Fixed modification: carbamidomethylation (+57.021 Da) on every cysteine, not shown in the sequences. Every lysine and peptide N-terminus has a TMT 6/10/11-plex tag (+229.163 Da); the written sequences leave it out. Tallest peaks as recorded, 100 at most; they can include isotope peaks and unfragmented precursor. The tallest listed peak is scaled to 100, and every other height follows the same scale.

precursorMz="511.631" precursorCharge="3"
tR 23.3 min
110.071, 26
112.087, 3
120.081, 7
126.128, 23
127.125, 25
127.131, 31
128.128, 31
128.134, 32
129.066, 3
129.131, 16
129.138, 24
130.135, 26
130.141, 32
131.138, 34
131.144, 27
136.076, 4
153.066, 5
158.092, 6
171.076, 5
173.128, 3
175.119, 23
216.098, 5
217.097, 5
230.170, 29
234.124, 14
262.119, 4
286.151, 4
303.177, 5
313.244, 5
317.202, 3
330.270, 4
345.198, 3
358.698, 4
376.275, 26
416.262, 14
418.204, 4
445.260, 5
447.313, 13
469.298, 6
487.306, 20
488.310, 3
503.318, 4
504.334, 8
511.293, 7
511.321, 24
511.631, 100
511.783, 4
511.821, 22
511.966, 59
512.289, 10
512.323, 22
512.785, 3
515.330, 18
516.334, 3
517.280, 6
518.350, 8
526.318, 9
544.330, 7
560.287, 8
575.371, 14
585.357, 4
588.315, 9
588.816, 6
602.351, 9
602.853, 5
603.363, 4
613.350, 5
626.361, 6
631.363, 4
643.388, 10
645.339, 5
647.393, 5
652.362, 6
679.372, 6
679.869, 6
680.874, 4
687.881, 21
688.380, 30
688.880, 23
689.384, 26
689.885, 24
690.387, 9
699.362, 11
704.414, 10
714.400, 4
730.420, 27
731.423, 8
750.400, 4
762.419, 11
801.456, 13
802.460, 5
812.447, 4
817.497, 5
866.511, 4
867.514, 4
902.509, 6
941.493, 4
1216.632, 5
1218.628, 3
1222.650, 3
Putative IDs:
- SQDRLEAQK (confident)
Mods: only the fixed ones | Intensity explained: 49% | From protein: Nucleobindin-1 (Nucb1, Q02819) | Position in protein: 377-385 | Observed mass: 1531.871 Da | Order not fixed by the main ion series: none
Explained peaks: 112.09 -> imm R-17; 126.13 -> reporter; 127.13 -> reporter; 127.13 -> reporter; 128.13 -> reporter; 128.13 -> reporter; 129.13 -> reporter; 129.14 -> reporter; 130.14 -> reporter; 130.14 -> reporter; 131.14 -> reporter; 131.14 -> reporter; 230.17 -> intact tag; 317.20 -> b1; 358.70 -> b4^2+; 376.28 -> y1; 445.26 -> b2; 487.31 -> y6^2+; 504.33 -> y2; 511.63 -> precursor^3+; 511.97 -> precursor^3+ 13C; 560.29 -> b3; 575.37 -> y3; 699.36 -> b4-17; 704.41 -> y4; 812.45 -> b5-17; 817.50 -> y5; 941.49 -> b6-17

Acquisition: The sample comes from Mus musculus. Experimental condition: strain: C57BL/6N; sex: male and female mixed in TMT set. Proteolysis was carried out with trypsin. Fragmentation was carried out by HCD, with Orbitrap Exploris 240 as the instrument.